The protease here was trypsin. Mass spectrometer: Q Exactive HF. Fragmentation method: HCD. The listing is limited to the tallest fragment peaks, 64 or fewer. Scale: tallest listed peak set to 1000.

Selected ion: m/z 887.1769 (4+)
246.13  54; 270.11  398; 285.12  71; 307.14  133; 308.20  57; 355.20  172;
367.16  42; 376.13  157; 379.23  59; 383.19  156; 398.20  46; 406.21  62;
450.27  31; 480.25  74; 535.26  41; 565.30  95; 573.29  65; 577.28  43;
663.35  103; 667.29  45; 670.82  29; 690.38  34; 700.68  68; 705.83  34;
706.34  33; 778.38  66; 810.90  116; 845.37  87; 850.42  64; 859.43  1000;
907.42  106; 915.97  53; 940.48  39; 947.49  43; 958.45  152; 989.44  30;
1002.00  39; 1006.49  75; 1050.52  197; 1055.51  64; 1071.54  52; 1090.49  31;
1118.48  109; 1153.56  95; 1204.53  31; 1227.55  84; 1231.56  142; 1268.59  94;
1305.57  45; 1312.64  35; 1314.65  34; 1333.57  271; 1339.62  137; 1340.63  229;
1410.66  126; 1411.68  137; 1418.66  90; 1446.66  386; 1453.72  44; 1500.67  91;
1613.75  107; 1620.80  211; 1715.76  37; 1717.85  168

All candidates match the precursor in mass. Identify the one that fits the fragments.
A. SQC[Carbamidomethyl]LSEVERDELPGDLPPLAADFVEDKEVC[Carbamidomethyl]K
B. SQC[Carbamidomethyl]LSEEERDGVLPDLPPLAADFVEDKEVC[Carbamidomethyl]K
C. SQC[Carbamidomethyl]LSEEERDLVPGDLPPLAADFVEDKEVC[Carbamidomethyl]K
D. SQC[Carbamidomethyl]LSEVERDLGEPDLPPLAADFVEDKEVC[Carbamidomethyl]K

Answer: A (SQC[Carbamidomethyl]LSEVERDELPGDLPPLAADFVEDKEVC[Carbamidomethyl]K). Matched b and y ions by option: 28 for A, 21 for B, 25 for C and 22 for D.

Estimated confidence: secure, 99%
Peak identities:
m/z 307.14: y2 +C[Carbamidomethyl]K
m/z 406.21: y3 +V
m/z 535.26: y4 +E
m/z 663.35: y5 +K
m/z 778.38: y6 +D
m/z 907.42: y7 +E
m/z 1006.49: y8 +V
m/z 1153.56: y9 +F
m/z 577.28: y9++
m/z 1268.59: y10 +D
m/z 1339.62: y11 +A
m/z 1410.66: y12 +A
m/z 705.83: y12++
m/z 1620.80: y14 +PL
m/z 810.90: y14++
m/z 1717.85: y15 +P
m/z 859.43: y15++
m/z 573.29: y15+++
m/z 915.97: y16++ +L
m/z 1002.00: y18++ +GD
m/z 1050.52: y19++ +P
m/z 700.68: y19+++
m/z 376.13: b3 +SQC[Carbamidomethyl]
m/z 1204.53: b10
m/z 1333.57: b11 +E
m/z 667.29: b11++
m/z 1446.66: b12 +L
m/z 1715.76: b15 +PGD
m/z 850.42: y15-H2O++
m/z 1305.57: a11
m/z 1418.66: a12
m/z 270.11: int(PGD)
m/z 308.20: int(LPP)
m/z 379.23: int(PPLA)
m/z 383.19: int(LPGD)
m/z 450.27: int(PPLAA)
m/z 480.25: int(PGDLP)
m/z 565.30: int(PPLAAD)